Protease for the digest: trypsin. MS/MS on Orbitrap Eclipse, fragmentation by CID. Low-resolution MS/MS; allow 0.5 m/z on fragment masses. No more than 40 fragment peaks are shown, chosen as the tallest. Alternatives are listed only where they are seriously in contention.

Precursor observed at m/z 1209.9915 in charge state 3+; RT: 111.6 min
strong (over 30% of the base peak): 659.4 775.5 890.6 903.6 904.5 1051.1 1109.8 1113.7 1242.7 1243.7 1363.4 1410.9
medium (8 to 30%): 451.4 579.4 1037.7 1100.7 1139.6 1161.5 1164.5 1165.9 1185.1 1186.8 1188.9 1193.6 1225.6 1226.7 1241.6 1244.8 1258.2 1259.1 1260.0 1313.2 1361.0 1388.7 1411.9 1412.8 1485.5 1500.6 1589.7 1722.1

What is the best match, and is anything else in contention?
[TMTpro]-QILPFPLEPAPTLGLFSNYSTM[Oxidation]DPVQK[TMTpro]
Confidence: near certain, 99%
Not ruled out: none found

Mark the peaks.
y1+ at 451.4; y2+ at 579.4; b3+ at 659.4; y4+ at 775.5; y5+ at 890.6; b5+ at 903.6; b5+ isotope at 904.5; y6+ at 1037.7; y17-H2O++ at 1100.7; y17++ at 1109.8; b7+ at 1113.7; y19-NH3++ or y19-H2O++ at 1185.1; y8+ at 1225.6; y8+ isotope at 1226.7; b8+ at 1242.7; b8+ isotope at 1243.7; y20++ at 1258.2; b22-H2O++ at 1361.0; y22++ at 1363.4; y9+ at 1388.7; b10+ at 1410.9; b10+ isotope at 1411.9; y24++ at 1485.5; y11+ at 1589.7; b13+ at 1722.1

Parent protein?
Zinc finger protein 385A (ZNF385A, Q96PM9), residues 29 to 55.

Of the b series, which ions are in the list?
b3, b5, b7, b8, b10 and b13.

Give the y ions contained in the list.
y1, y2, y4, y5, y6, y8, y9, y11, y17, y20, y22 and y24.

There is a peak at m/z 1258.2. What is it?
m/z 1258.2, ion y20++, the last 20 residues (EPAPTLGLFSNYSTMDPVQK), charge 2+.